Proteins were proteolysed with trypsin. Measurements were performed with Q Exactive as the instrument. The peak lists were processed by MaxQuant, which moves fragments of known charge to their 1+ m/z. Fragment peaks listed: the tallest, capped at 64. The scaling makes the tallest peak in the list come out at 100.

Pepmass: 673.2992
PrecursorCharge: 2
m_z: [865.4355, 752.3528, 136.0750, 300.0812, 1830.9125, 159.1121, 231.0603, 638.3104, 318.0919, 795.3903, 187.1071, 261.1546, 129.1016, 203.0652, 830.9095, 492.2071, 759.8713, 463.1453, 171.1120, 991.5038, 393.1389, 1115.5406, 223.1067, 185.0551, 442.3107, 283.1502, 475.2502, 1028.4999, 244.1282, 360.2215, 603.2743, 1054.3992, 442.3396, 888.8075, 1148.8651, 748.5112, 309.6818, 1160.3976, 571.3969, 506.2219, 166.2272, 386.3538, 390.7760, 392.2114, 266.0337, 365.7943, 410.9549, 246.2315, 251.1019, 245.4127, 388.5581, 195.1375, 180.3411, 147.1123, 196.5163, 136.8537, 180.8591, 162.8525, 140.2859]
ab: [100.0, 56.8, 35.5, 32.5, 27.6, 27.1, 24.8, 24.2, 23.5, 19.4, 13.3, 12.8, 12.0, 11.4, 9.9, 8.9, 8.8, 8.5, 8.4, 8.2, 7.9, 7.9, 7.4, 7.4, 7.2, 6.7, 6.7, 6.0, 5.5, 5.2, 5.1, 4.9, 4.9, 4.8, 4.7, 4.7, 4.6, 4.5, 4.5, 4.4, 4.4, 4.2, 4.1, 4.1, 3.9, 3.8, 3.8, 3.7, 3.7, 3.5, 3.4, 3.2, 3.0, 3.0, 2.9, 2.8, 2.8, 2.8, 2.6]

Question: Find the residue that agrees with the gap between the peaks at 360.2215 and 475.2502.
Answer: The step is 115.0287; aspartate (D) has residue mass 115.0269 and matches it.

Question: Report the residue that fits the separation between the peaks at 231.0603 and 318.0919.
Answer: A residue mass of 87.0320, that of serine (S), matches the observed gap of 87.0316.

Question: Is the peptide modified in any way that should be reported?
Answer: No modification to report.

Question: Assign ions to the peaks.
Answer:
y1 +K 147.1123
y2 +N 261.1546
y3 +V 360.2215
y4 +D 475.2502
y5 +Y 638.3104
y6 +N 752.3528
y7 +L 865.4355
y8 +Y 1028.4999
y9 +S 1115.5406
b2 +DD 231.0603
b3 +S 318.0919
y1-H2O 129.1016
y2-NH3 244.1282
b3-H2O 300.0812
b4-H2O 463.1453
a2 203.0652
int SY-CO 223.1067
int SY 251.1019
int NYD 393.1389
int NYDV 492.2071
int LNYD 506.2219
imm Y 136.0750

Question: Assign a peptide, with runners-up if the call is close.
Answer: DDSYLNYDVNK
Reliability: confident, 99%

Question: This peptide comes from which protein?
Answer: Spatacsin carboxy-terminus protein (At4g39420, F4JW20), residues 654 to 664; number of other genes with the same peptide: 3.

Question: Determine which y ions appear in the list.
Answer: y1, y2, y3, y4, y5, y6, y7, y8 and y9.

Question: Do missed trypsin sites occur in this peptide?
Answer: No site was missed.

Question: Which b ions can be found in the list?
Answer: b2 and b3.